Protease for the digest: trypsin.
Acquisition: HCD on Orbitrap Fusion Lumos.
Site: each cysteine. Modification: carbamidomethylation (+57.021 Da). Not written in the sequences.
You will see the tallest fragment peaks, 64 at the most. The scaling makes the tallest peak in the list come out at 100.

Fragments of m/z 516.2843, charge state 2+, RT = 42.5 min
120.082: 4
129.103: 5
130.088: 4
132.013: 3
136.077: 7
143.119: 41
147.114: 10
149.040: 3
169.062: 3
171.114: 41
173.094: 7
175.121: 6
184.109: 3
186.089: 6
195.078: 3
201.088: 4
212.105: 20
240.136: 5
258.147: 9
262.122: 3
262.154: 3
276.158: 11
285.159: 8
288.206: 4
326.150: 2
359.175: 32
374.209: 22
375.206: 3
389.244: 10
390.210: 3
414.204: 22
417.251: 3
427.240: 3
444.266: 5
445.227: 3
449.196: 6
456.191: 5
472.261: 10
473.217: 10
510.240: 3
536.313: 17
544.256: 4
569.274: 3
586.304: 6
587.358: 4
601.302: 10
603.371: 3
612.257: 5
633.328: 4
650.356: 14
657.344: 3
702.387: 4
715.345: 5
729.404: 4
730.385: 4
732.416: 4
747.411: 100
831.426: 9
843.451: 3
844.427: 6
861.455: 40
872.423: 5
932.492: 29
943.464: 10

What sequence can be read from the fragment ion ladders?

A neutral mass of 1030.554 Da follows from the precursor at m/z 516.2843 with charge 2+.

y ladder, starting at 19.018 for water plus a proton, read from the C-terminus:
y1 147.114: +128.096 = K
y2 276.158: +129.044 = E
y3 389.244: +113.086 = L/I
y4 536.313: +147.069 = F
y5 650.356: +114.043 = N
y6 747.411: +97.055 = P
y7 861.455: +114.044 = N
y8 932.492: +71.037 = A
Difference between MH+ and the last y ion: 99.07 = V

Reading from the N-terminal end, the b series starts at a proton (1.007):
b2 171.114: +170.107 = perhaps A + V, or G + L/I (order unknown)
b3 285.159: +114.045 = N

Spectrum assigned to VANPNFIEK (calc. 1030.545 Da). The masses do not tell L from I, so that choice is not read from the ladders.

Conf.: very strong
Ions assigned:
747.411	y6
171.114	b2
143.119	a2
861.455	y7
359.175	int(PNF)
932.492	y8
374.209	y6^2+
212.105	int(NP)
536.313	y4
650.356	y5
276.158	y2
472.261	int(PNFI)
473.217	int(NPNF)
389.244	y3
601.302	int(PNFIE)
147.114	y1
258.147	y2-H2O
285.159	b3
844.427	y7-NH3
186.089	int(AN)
129.103	y1-H2O
730.385	y6-NH3
729.404	y6-H2O
130.088	y1-NH3
120.082	F immonium
633.328	y5-NH3
184.109	int(NP-CO)
843.451	y7-H2O
262.122	int(NF)
375.206	int(NFI)
326.150	int(NPN)